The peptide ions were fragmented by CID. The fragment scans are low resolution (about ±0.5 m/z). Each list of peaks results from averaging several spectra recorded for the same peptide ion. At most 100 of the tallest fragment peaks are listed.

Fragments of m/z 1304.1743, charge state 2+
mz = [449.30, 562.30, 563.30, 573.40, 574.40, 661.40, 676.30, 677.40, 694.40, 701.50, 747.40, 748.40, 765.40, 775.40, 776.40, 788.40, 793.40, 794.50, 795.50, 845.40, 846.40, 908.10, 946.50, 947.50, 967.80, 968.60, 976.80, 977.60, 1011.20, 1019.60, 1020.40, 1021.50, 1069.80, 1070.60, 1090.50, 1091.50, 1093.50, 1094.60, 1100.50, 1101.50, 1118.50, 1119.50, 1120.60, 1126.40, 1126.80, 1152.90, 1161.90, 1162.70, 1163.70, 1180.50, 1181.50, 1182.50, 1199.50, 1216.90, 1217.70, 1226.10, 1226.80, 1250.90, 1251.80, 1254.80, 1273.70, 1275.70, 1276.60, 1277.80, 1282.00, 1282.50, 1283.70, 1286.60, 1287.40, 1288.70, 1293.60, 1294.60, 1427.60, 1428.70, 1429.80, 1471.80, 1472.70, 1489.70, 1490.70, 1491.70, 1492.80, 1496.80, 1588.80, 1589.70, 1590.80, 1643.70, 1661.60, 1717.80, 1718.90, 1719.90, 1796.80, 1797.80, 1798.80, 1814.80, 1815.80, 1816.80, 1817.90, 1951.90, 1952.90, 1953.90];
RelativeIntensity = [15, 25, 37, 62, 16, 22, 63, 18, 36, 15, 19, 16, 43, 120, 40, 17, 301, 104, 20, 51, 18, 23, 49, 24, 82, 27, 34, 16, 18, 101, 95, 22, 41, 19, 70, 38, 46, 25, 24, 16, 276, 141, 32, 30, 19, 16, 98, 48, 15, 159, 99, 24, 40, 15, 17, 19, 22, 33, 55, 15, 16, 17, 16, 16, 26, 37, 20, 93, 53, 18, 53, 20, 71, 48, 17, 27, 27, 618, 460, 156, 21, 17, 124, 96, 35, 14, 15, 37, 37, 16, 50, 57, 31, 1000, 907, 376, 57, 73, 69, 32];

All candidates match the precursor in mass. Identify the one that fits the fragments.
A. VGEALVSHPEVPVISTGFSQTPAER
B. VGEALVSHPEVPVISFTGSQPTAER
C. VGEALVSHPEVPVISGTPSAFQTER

It is B, VGEALVSHPEVPVISFTGSQPTAER.

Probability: 0.99
Ion assignments: 765.40 is a8 | 775.40 is b8-H2O | 776.40 is b8-H2O iso1 | 793.40 is b8 | 794.50 is b8 iso1 | 845.40 is y8 | 846.40 is y8 iso1 | 908.10 is y17 2+ | 946.50 is y9 | 947.50 is y9 iso1 | 1019.60 is b10 | 1090.50 is a11 | 1093.50 is y10 | 1094.60 is y10 iso1 | 1100.50 is b11-H2O | 1101.50 is b11-H2O iso1 | 1118.50 is b11 | 1119.50 is b11 iso1 | 1161.90 is y22 2+ | 1180.50 is y11 | 1181.50 is y11 iso1 | 1286.60 is a13 | 1293.60 is y12 | 1294.60 is y12 iso1 | 1427.60 is b14 | 1428.70 is b14 iso1 | 1471.80 is y14-H2O | 1489.70 is y14 | 1490.70 is y14 iso1 | 1496.80 is b15-H2O | 1588.80 is y15 | 1589.70 is y15 iso1 | 1717.80 is y16 | 1718.90 is y16 iso1 | 1796.80 is y17-H2O | 1814.80 is y17 | 1815.80 is y17 iso1 | 1951.90 is y18 | 1952.90 is y18 iso1